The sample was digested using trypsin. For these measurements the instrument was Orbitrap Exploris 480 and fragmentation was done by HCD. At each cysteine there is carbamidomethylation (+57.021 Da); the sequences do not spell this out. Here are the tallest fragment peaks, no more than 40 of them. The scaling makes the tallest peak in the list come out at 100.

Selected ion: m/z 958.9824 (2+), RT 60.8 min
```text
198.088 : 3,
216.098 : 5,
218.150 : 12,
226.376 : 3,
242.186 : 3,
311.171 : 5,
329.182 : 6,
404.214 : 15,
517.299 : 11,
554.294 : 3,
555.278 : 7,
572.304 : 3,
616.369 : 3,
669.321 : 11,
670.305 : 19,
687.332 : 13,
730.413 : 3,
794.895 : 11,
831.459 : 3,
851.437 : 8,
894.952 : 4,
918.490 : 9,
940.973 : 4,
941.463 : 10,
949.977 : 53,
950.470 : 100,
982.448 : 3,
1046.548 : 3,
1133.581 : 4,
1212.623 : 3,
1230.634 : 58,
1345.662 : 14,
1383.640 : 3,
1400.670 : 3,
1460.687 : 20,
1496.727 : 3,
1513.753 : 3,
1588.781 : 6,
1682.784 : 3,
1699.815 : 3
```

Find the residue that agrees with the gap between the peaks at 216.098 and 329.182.
gap=113.084; residue=leucine or isoleucine (L/I); residue mass=113.084

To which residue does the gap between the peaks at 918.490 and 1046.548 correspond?
Spacing 128.058 -> glutamine (Q), residue mass 128.059.

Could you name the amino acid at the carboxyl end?
Lysine [K].

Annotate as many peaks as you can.
y2 +AK at 218.15 | y4 +GE at 404.21 | y5 +L at 517.30 | y6 +V at 616.37 | y7 +N at 730.41 | y8 +T at 831.46 | y9 +S at 918.49 | y10 +Q at 1046.55 | y11 +S at 1133.58 | y12 +P at 1230.63 | y13 +D at 1345.66 | y14 +D at 1460.69 | y15 +K at 1588.78 | y15^2+ at 794.90 | y16^2+ +L at 851.44 | y17^2+ +S at 894.95 | b2 +QS at 216.10 | b3 +L at 329.18 | b5 +KD at 572.30 | b6 +D at 687.33 | b13 at 1400.67 | b14 +L at 1513.75 | b16 +GE at 1699.82 | y12-H2O at 1212.62 | b2-H2O at 198.09 | b3-H2O at 311.17 | b5-H2O at 554.29 | b5-NH3 at 555.28 | b6-H2O at 669.32 | b6-NH3 at 670.31 | b9-NH3 at 982.45 | b13-NH3 at 1383.64 | b14-NH3 at 1496.73 | b16-NH3 at 1682.78 | parent-H2O^2+ at 949.98 | parent-NH3^2+ at 950.47 | int(LK) at 242.19

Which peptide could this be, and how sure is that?
QSLKDDPSQSTNVLGEAK [almost certain]

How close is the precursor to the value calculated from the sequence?
The m/z calculates to 958.9816, so the error is +0.8 ppm.

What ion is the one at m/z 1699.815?
m/z 1699.815, ion b16, the first 16 residues (QSLKDDPSQSTNVLGE), charge 1+.

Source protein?
Immunoglobulin G-binding protein A (spa, P38507, Staphylococcus aureus), residues 127 to 144.

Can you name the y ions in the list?
y2, y4, y5, y6, y7, y8, y9, y10, y11, y12, y13, y14, y15, y16 and y17.